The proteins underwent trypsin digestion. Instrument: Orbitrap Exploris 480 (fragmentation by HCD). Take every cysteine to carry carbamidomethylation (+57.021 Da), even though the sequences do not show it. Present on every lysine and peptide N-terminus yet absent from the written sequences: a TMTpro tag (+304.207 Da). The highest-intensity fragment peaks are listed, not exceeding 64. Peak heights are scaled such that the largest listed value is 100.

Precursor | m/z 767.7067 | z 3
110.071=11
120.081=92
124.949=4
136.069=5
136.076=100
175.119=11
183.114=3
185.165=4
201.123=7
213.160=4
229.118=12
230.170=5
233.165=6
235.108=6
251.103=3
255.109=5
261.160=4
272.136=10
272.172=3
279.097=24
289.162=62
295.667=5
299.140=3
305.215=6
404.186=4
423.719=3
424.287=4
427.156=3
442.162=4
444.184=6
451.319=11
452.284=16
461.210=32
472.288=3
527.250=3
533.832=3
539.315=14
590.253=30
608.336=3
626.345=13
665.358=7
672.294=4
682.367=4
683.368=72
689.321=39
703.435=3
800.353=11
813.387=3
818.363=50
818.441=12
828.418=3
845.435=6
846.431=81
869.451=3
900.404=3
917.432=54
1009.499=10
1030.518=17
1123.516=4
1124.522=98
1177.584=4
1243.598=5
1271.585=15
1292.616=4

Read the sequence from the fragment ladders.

Precursor record: m/z 767.7067 | charge 3+ | neutral mass 2300.098 Da.

y series, read from the C-terminus, beginning at water plus a proton (19.018):
y1 175.119: +156.101 = R
y2 289.162: +114.043 = N
y3 404.186: +115.024 = D
y4 461.210: +57.024 = G
y5 590.253: +129.043 = E
y6 689.321: +99.068 = V
y7 818.363: +129.042 = E
y8 917.432: +99.069 = V
y9 1030.518: +113.086 = L/I
y10 1177.584: +147.066 = F
y11 1292.616: +115.032 = D
Last y -> MH+ (whole peptide): 1008.49 = a gap, not read here

b fragments, read from the N-terminus, starting with one proton (1.007):
b1 452.284: +451.277 = F with the terminal +304.21
b2 539.315: +87.031 = S
b3 626.345: +87.030 = S
b4 683.368: +57.023 = G
b5 846.431: +163.063 = Y
b6 1009.499: +163.068 = Y
b7 1124.522: +115.023 = D
b8 1271.585: +147.063 = F

The match is FSSGYYDFLVEVEGDNR (calculated mass 2300.092 Da). Caveat: nothing in these steps tells L from I.

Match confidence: firm, 99%
Labelled peaks: 136.076 = immonium Y | 1124.522 = b7 | 120.081 = immonium F | 846.431 = b5 | 683.368 = b4 | 289.162 = y2 | 917.432 = y8 | 818.363 = y7 | 689.321 = y6 | 461.210 = y4 | 590.253 = y5 | 279.097 = int YD | 1030.518 = y9 | 452.284 = b1 | 1271.585 = b8 | 539.315 = b2 | 626.345 = b3 | 818.441 = a5 | 229.118 = int VE | 175.119 = y1 | 800.353 = y7-H2O | 1009.499 = b6 | 272.136 = y2-NH3 | 665.358 = b4-H2O | 201.123 = int VE-CO | 233.165 = int FL-CO | 305.215 = whole tag | 444.184 = y4-NH3 | 1243.598 = a8 | 404.186 = y3 | 442.162 = int YYD | 1292.616 = y11 | 1177.584 = y10 | 424.287 = a1 | 672.294 = y6-NH3 | 213.160 = int LV | 261.160 = int FL | 185.165 = int LV-CO | 900.404 = y8-NH3 | 608.336 = b3-H2O | 251.103 = int YD-CO | 828.418 = b5-H2O